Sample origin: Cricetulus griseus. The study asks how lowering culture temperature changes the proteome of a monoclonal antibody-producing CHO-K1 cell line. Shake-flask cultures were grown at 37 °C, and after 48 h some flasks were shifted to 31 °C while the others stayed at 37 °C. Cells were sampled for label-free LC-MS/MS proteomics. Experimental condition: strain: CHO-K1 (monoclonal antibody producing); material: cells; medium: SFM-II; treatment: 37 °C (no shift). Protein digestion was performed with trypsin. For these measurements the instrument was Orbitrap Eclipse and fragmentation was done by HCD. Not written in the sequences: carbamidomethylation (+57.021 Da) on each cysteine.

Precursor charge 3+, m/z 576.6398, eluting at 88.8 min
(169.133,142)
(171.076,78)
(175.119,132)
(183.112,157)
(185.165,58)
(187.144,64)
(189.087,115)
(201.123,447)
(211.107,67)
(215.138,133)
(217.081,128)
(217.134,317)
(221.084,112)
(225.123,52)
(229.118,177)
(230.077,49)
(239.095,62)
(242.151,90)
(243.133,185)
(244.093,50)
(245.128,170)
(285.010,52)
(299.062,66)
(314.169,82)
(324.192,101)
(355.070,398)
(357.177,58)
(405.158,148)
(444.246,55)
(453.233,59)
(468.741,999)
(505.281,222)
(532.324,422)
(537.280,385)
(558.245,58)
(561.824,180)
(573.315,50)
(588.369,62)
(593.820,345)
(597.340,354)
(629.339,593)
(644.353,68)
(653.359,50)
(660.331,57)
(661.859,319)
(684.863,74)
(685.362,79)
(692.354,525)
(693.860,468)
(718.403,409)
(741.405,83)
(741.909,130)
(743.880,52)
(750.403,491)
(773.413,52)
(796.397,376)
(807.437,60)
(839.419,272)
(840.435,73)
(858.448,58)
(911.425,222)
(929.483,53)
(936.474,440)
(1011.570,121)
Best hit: EVLEALGEVM[Oxidation]VNRPR
ID confidence: very high
Formula: C73H126N22O24S
Calculated mass: 1726.9036 Da
Intensity explained: 41%
Cleavages seen: 7 of 14
Observed mass: 1726.898 Da
Matched peaks: 175.119 is y1, 201.123 is a2, 211.107 is b2-H2O, 229.118 is b2, 242.151 is internal ALG, 314.169 is internal LEA, 324.192 is b3-H2O, 444.246 is y7 2+, 453.233 is b4-H2O, 505.281 is y9-CH4SO 2+, 537.280 is y9 2+, 561.824 is y10-CH4SO 2+, 593.820 is y10 2+, 597.340 is y11-CH4SO 2+, 629.339 is y11 2+, 661.859 is y12-CH4SO 2+, 693.860 is y12 2+, 718.403 is y13-CH4SO 2+, 750.403 is y13 2+